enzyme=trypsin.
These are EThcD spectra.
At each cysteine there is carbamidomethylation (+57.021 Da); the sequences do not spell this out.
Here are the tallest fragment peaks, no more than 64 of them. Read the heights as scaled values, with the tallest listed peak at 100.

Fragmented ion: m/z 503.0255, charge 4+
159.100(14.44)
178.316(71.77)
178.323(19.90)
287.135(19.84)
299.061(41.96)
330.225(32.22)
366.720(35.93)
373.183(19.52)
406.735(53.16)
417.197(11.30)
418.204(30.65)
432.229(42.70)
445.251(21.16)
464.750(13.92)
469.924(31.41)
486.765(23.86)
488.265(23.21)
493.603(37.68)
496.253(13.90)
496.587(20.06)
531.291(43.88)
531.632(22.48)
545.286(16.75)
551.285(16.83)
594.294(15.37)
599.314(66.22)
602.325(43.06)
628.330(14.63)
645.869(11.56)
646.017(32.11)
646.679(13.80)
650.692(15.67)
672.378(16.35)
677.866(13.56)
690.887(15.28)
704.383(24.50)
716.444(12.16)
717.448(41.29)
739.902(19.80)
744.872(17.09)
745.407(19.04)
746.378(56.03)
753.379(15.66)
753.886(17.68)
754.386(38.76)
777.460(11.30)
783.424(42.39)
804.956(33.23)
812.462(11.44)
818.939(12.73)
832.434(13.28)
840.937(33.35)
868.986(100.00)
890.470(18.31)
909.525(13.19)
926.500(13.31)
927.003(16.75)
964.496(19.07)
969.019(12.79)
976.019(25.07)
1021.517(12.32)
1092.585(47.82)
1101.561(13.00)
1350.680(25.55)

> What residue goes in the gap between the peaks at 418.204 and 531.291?
A residue mass of 113.084, that of leucine or isoleucine (L/I), matches the observed gap of 113.087.

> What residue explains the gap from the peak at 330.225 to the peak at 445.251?
The separation is 115.026, consistent with aspartate (D) at residue mass 115.027.

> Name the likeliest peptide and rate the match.
  GRVDQVKGDELPLALQDR - very high

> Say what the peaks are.
418.204 [y3], 531.291 [y4], 602.325 [y5], 812.462 [y7], 406.735 [y7 2+], 677.866 [y12 2+], 159.100 [z1], 909.525 [z8], 783.424 [z14 2+], 840.937 [z15 2+], 890.470 [z16 2+], 646.017 [z17 3+], 599.314 [b11 2+], 432.229 [b12 3+], 704.383 [b13 2+], 469.924 [b13 3+], 739.902 [b14 2+], 493.603 [b14 3+], 330.225 [c3], 445.251 [c4], 672.378 [c6], 486.765 [c9 2+], 1101.561 [c10], 551.285 [c10 2+], 804.956 [c15 2+], 868.986 [c16 2+], 926.500 [c17 2+], 927.003 [c17 2+ 13C]

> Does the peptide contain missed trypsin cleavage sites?
No cut occurred after R2 and K7, so the count is 2.

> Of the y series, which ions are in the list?
y3, y4, y5, y7 and y12.

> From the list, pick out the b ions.
b11, b12, b13 and b14.

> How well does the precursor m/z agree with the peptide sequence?
m/z (calc) = 503.0248; error = +1.4 ppm.